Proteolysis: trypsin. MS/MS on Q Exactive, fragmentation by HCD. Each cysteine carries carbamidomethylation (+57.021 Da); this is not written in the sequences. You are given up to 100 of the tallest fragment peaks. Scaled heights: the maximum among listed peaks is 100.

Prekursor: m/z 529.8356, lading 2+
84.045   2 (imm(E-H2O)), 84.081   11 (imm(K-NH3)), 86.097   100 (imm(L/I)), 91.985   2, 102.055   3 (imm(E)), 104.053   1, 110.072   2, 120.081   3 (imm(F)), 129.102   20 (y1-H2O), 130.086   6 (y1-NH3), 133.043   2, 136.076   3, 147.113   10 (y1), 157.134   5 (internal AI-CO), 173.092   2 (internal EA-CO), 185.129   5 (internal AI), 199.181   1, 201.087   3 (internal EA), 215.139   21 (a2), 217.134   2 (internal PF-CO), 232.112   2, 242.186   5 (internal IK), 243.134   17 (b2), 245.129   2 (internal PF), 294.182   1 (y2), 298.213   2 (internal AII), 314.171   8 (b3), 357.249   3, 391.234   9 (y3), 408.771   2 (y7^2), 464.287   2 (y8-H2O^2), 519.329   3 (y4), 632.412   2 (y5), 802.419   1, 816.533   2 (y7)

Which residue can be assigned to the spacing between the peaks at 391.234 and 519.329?
They sit 128.095 apart, and that matches lysine (K) (residue mass 128.095).

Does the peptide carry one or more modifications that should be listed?
None.

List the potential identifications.
* IEAIIKPFK (confidence 99%)